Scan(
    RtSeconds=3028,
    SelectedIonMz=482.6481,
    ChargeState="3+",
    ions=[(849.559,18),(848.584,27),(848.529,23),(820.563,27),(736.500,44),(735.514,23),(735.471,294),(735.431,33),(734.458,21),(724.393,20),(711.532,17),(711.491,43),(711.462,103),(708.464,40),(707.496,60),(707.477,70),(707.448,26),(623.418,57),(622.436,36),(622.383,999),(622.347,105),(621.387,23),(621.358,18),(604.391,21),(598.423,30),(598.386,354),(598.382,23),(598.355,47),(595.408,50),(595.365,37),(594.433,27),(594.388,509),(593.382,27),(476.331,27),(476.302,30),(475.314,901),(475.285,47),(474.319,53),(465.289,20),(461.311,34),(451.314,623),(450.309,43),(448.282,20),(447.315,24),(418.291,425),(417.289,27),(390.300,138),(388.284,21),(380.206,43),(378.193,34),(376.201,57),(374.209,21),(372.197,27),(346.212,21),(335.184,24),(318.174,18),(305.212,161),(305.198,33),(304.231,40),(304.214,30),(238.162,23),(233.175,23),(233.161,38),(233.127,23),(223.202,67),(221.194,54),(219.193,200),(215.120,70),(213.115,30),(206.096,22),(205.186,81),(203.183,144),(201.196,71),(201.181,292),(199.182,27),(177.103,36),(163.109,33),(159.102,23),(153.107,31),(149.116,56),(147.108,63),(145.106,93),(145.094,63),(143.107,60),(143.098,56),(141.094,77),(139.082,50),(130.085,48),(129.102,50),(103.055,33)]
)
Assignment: [iTRAQ8plex]-IGFLLFK[iTRAQ8plex]
Reliability: highly likely, 95%
Theoretical neutral mass: 1444.9267 Da | Error: -2.9 ppm | Intensity explained: 56% | Cleavages seen: 6 of 6 | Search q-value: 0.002 | Taxon: Felis catus | Observed mass: 1444.922 Da
Identified fragments: 305.212 = cleaved tag, 390.300 = a1, 418.291 = b1, 447.315 = a2, 451.314 = y1, 475.314 = b2, 594.388 = a3, 598.386 = y2, 622.383 = b3, 711.462 = y3, 735.471 = b4

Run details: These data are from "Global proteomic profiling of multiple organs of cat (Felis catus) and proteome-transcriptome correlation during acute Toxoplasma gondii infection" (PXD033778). The sample originates from Felis catus. Conditions of this sample: time: 7 days post-infection. Protein cleavage by trypsin. The peptides were measured on TripleTOF 5600.